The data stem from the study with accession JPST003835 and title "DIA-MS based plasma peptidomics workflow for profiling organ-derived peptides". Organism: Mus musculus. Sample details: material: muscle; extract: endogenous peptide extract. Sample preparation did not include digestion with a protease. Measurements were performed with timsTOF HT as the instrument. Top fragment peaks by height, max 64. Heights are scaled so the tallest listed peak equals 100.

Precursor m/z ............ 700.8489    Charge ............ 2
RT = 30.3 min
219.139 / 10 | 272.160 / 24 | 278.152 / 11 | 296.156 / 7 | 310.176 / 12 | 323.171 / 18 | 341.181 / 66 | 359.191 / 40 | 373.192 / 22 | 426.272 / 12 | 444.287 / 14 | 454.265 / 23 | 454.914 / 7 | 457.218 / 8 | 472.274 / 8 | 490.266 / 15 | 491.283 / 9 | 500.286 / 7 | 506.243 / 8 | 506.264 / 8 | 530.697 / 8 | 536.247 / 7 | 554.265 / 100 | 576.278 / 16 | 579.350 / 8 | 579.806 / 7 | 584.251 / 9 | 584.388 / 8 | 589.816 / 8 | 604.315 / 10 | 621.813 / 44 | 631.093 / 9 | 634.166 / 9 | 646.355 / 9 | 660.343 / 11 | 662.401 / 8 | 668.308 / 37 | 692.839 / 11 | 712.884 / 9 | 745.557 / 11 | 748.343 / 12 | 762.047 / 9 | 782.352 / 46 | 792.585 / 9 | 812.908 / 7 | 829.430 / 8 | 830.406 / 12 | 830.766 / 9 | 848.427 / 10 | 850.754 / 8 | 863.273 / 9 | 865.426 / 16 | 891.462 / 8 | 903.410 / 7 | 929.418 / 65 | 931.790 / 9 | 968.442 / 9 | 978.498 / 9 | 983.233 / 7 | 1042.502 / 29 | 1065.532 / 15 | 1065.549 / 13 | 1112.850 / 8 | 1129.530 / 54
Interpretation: SAISLFNNPM(+15.99)KY
Reliability: very high, 99%
Modified residues: oxidation on M10
Molecular formula: C63H97N15O19S
Monoisotopic mass: 1399.6806 Da
Residues the ladder does not order: S1-A2, K11-Y12
Annotated peaks:
272.160	b3
310.176	y2
341.181	b4-H2O
359.191	b4
373.192	PM(+15.99)K internal
454.265	b5-H2O
457.218	y3
472.274	b5
490.266	y4-CH4SO
554.265	y4
589.816	y10-CH4SO++
621.813	y10++
668.308	y5
782.352	y6
829.430	b8-H2O
830.406	b8-NH3
865.426	y7-CH4SO
929.418	y7
978.498	y8-CH4SO
1042.502	y8
1065.532	y9-CH4SO
1129.530	y9